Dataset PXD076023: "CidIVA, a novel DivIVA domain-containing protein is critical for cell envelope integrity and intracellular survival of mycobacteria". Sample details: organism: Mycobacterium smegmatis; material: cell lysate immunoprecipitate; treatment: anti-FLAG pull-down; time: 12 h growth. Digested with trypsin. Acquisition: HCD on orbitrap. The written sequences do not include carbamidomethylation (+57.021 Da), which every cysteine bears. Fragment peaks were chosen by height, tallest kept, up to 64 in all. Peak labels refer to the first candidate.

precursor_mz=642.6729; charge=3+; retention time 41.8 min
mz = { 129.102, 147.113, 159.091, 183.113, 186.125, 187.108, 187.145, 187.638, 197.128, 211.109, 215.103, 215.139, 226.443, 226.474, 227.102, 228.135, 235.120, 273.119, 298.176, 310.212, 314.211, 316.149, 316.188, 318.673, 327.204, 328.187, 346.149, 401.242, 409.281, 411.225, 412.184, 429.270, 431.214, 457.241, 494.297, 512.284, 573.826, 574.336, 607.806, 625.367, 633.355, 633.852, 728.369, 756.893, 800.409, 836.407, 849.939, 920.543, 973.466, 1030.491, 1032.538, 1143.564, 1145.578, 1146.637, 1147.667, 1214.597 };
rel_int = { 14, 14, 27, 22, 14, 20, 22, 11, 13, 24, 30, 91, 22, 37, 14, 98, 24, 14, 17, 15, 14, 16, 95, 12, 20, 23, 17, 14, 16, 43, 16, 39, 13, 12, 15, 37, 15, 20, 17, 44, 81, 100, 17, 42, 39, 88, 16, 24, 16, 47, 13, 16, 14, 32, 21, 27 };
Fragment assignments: 836.407 = y(8)+, 973.466 = y(9)+ +H, 1030.491 = y(10)+ +G, 1143.564 = y(11)+ +L, 1214.597 = y(12)+ +A, 607.806 = y(12)++, 728.369 = y(15)++ +GAI, 756.893 = y(16)++ +G, 800.409 = y(17)++ +S, 849.939 = y(18)++ +V, 228.135 = b(2)+ +LN, 327.204 = b(3)+ +V, 211.109 = b(2)-NH3+, 273.119 = internal-SGGA
Leading candidate: LNVSGGAIALGHPFGMTGAR
P(correct): 0.90
PTMs: none
Elemental formula: C84H136N26O24S
Matched intensity: 29%